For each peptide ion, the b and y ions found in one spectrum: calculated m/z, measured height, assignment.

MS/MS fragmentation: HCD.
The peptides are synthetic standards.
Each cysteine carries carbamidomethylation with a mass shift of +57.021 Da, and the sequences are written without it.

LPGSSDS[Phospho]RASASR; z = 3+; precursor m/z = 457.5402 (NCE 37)
175.119 = 100 = y1
211.144 = 7 = b2
262.151 = 8 = y2
324.183 = 17 = y6^2
333.188 = 11 = y3
420.220 = 28 = y4
491.257 = 43 = y5
552.227 = 7 = y10^2

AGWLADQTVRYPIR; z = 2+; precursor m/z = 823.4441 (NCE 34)
175.119 = 40 = y1
315.145 = 34 = b3
385.256 = 12 = y3
428.229 = 7 = b4
499.266 = 5 = b5
516.801 = 100 = y8^2
548.319 = 12 = y4
549.788 = 1 = b10^2
574.315 = 4 = y9^2
609.833 = 2 = y10^2
614.293 = 3 = b6
631.320 = 1 = b11^2
666.375 = 5 = y11^2
704.420 = 2 = y5
759.415 = 6 = y12^2
787.926 = 3 = y13^2
803.489 = 2 = y6
1032.595 = 2 = y8
1098.569 = 7 = b10
1218.659 = 3 = y10
1261.632 = 3 = b11
1471.769 = 7 = b13

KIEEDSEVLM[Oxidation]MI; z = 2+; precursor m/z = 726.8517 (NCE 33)
132.102 = 13 = y1
242.186 = 6 = b2
263.142 = 54 = y2
371.229 = 9 = b3
410.178 = 24 = y3
416.190 = 4 = b7^2
465.724 = 10 = b8^2
500.271 = 5 = b4
522.266 = 7 = b9^2
523.262 = 4 = y4
595.784 = 5 = b10^2
615.298 = 16 = b5
702.330 = 5 = b6
831.373 = 53 = b7
930.441 = 100 = b8
1043.526 = 50 = b9
1190.561 = 12 = b10

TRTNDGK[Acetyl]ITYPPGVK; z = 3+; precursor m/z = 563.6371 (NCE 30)
147.113 = 5 = y1
237.127 = 12 = b4^2
249.158 = 4 = y5^2
303.203 = 2 = y3
330.689 = 2 = y6^2
400.255 = 10 = y4
408.204 = 14 = b7^2
437.755 = 1 = y8^2
464.746 = 1 = b8^2
473.247 = 2 = b4
497.308 = 100 = y5
515.270 = 12 = b9^2
588.274 = 14 = b5
645.295 = 12 = b6
660.372 = 33 = y6
761.419 = 68 = y7
815.401 = 68 = b7
874.503 = 35 = y8
928.485 = 11 = b8
1029.532 = 3 = b9

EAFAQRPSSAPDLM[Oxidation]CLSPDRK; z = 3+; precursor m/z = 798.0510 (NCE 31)
147.113 = 6 = y1
201.087 = 28 = b2
258.150 = 4 = y4^2
301.666 = 2 = y5^2
303.214 = 38 = y2
348.155 = 12 = b3
418.241 = 2 = y3
419.193 = 4 = b4
438.224 = 9 = y7^2
487.738 = 3 = b9^2
511.742 = 14 = y8^2
515.294 = 66 = y4
523.257 = 5 = b10^2
568.284 = 20 = y9^2
602.326 = 100 = y5
625.797 = 3 = y10^2
629.297 = 12 = b12^2
674.323 = 44 = y11^2
685.839 = 9 = b13^2
703.352 = 22 = b6
709.842 = 3 = y12^2
715.410 = 46 = y6
759.356 = 9 = b14^2
875.440 = 74 = y7
887.437 = 6 = b8
923.451 = 7 = y16^2
974.469 = 11 = b9
987.480 = 9 = y17^2
987.956 = 6 = b18^2
1022.476 = 21 = y8
1022.999 = 11 = y18^2
1045.506 = 75 = b10
1096.533 = 15 = y19^2
1135.560 = 8 = y9
1142.559 = 2 = b11
1250.587 = 6 = y10
1257.586 = 49 = b12
1347.640 = 8 = y11
1370.670 = 15 = b13
1517.705 = 5 = b14

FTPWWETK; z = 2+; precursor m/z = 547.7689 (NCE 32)
147.113 = 3 = y1
248.160 = 3 = y2
249.123 = 97 = b2
423.711 = 100 = y6^2
474.235 = 7 = y7^2
563.282 = 21 = y4
749.362 = 17 = y5
846.414 = 48 = y6

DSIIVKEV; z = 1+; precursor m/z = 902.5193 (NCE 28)
203.066 = 2 = b2
247.129 = 3 = y2
316.150 = 73 = b3
375.224 = 56 = y3
429.234 = 100 = b4
474.292 = 29 = y4
528.303 = 37 = b5
587.376 = 8 = y5
656.398 = 4 = b6
700.460 = 2 = y6
785.440 = 55 = b7
787.492 = 4 = y7

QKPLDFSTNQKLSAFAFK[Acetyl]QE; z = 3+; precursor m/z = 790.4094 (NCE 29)
148.060 = 20 = y1
257.161 = 7 = b2
276.119 = 82 = y2
446.225 = 54 = y3
467.298 = 2 = b4
582.325 = 7 = b5
593.293 = 11 = y4
664.330 = 3 = y5
700.880 = 3 = b12^2
726.878 = 2 = y12^2
729.393 = 4 = b6
779.915 = 13 = b14^2
816.425 = 3 = b7
820.918 = 3 = y14^2
853.449 = 19 = b15^2
888.968 = 37 = b16^2
962.502 = 100 = b17^2
1031.516 = 8 = b9
1047.555 = 19 = b18^2
1159.574 = 14 = b10

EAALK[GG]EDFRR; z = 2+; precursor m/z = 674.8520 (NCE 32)
175.119 = 100 = y1
201.087 = 22 = b2
272.124 = 43 = b3
385.208 = 11 = b4
478.288 = 64 = y3
482.752 = 19 = y6^2
539.294 = 29 = y7^2
574.812 = 40 = y8^2
610.331 = 75 = y9^2
871.416 = 16 = b7
1174.585 = 36 = b9

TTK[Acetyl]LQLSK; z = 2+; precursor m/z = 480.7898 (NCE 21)
147.113 = 11 = y1
203.103 = 48 = b2
234.145 = 18 = y2
347.229 = 12 = y3
373.208 = 13 = b3
379.742 = 31 = y6^2
430.266 = 34 = y7^2
475.287 = 21 = y4
486.292 = 8 = b4
588.372 = 46 = y5
614.351 = 6 = b5
727.435 = 7 = b6
758.477 = 100 = y6
814.467 = 3 = b7
859.525 = 9 = y7

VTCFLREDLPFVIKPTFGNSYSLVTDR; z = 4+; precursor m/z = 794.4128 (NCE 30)
175.119 = 19 = y1
201.123 = 16 = b2
290.146 = 2 = y2
361.154 = 2 = b3
391.194 = 28 = y3
490.262 = 51 = y4
511.242 = 13 = b8^2
567.784 = 2 = b9^2
603.346 = 34 = y5
616.311 = 9 = b10^2
681.030 = 6 = y18^3
689.845 = 7 = b11^2
690.378 = 100 = y6
728.857 = 8 = y13^2
739.379 = 5 = b12^2
774.737 = 4 = b20^3
777.408 = 5 = b6
792.904 = 11 = y14^2
795.921 = 2 = b13^2
849.446 = 8 = y15^2
853.441 = 25 = y7
898.981 = 8 = y16^2
940.473 = 12 = y8
972.515 = 11 = y17^2
992.176 = 4 = y25^3
1021.041 = 18 = y18^2
1021.477 = 47 = b8
1054.516 = 5 = y9
1077.583 = 3 = y19^2
1111.538 = 5 = y10
1118.085 = 6 = b19^2
1134.561 = 55 = b9
1161.601 = 8 = b20^2
1378.682 = 8 = b11
1456.707 = 17 = y13
1477.751 = 5 = b12
1590.835 = 8 = b13

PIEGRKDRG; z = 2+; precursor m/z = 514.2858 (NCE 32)
211.144 = 25 = b2
232.140 = 75 = y2
344.696 = 100 = y6^2
476.770 = 50 = b8^2
796.431 = 75 = b7

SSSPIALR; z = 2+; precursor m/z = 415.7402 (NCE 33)
175.071 = 14 = b2
175.119 = 28 = y1
285.192 = 60 = y5^2
288.203 = 8 = y2
328.708 = 5 = y6^2
359.240 = 67 = y3
472.324 = 59 = y4
569.377 = 100 = y5
656.409 = 46 = y6
743.441 = 6 = y7